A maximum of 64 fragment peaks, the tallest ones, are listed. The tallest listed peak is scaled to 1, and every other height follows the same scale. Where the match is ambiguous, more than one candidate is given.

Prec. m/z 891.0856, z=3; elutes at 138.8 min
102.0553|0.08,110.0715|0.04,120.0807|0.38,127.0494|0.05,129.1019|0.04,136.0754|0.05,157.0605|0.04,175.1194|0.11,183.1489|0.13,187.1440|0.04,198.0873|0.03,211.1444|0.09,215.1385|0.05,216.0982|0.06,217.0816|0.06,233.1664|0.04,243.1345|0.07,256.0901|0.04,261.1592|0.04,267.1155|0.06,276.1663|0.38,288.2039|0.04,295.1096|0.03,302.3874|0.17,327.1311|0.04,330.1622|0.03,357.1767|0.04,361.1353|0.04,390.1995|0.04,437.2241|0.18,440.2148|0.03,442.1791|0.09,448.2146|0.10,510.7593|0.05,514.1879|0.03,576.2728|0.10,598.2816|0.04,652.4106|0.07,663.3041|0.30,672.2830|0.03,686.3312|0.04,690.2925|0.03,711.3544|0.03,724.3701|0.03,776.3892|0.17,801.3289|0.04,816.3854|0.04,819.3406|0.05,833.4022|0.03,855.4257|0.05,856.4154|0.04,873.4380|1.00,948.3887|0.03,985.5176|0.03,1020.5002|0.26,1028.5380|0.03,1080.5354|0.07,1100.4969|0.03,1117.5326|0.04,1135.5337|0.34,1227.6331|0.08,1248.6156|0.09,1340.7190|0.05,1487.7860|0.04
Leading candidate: GSESSELEFLENTLDFPLSQGDTR
Reliability: high, 99%
Monoisotopic mass: 2670.2297 Da | Mass error: +2.0 ppm | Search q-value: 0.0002 | From protein: Serine/threonine-protein kinase LMTK2 (Lmtk2, Q3TYD6) | Observed mass: 2670.235 Da
Annotated peaks:
imm E	102.0553
imm F	120.0807
b2-H2O	127.0494
y1	175.1194
internal PL-CO	183.1489
internal TL-CO	187.1440
internal PL	211.1444
internal TL	215.1385
y4-NH3^2	216.0982
internal SE	217.0816
internal FL-CO	233.1664
internal EL	243.1345
b3-H2O	256.0901
internal FL	261.1592
y2	276.1663
internal SEL	330.1622
internal LEN	357.1767
b4	361.1353
internal LEF	390.1995
y8^2	437.2241
y4	448.2146
y9^2	510.7593
y5	576.2728
internal PLSQGD	598.2816
y6	663.3041
b7-H2O	672.2830
b7	690.2925
y7	776.3892
b8-H2O	801.3289
b8	819.3406
y8-H2O	855.4257
y8-NH3	856.4154
y8	873.4380
b9-H2O	948.3887
y9	1020.5002
y10-H2O	1117.5326
y10	1135.5337
y11	1248.6156

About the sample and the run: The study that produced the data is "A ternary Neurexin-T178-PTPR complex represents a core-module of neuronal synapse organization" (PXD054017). Organisms in this study: Mus musculus and Rattus norvegicus. Conditions of this sample: material: brain membrane fraction; treatment: none (input membranes); method: Q Exactive HF-X, HCD top25. The protein sample was treated with trypsin for digestion. Fragmentation was carried out by HCD.